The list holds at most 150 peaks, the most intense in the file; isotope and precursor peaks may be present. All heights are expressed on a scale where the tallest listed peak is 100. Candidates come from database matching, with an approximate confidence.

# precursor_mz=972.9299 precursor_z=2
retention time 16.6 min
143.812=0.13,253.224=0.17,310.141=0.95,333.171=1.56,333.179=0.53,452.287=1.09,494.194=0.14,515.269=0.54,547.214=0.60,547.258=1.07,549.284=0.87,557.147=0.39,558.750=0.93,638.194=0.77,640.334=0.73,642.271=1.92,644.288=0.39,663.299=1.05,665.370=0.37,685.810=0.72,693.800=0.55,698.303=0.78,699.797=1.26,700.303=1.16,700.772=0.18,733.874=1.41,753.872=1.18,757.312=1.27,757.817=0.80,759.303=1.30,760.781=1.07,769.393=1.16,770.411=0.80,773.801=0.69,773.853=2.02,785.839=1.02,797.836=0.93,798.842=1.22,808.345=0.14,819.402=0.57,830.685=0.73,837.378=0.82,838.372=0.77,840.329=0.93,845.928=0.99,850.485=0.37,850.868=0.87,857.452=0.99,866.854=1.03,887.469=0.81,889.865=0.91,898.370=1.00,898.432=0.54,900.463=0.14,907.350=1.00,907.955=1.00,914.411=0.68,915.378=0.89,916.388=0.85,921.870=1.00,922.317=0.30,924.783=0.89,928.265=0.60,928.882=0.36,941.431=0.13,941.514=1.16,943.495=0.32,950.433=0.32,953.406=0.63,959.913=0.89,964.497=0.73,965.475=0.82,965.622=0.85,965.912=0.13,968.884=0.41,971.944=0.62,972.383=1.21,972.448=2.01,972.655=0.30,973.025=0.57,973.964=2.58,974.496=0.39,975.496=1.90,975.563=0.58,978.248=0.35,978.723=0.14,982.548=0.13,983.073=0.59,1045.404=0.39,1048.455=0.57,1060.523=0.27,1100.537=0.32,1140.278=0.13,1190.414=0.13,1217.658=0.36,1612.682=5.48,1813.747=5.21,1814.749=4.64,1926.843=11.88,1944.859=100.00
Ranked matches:
- VADLSDC(cam)SLFIM(ox)DEADK 60%
Observed mass: 1943.845 Da
Annotation: 1944.86 [precursor], 1612.68 [b14], 333.17 [y3], 837.38 [y7]

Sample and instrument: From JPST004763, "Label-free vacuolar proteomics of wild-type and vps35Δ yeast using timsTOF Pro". Material from Saccharomyces cerevisiae was analysed. Experimental condition: strain: BY4741; material: isolated vacuoles; genotype: wild type; time: stationary phase. The protein sample was treated with trypsin for digestion. For these measurements the instrument was timsTOF Pro.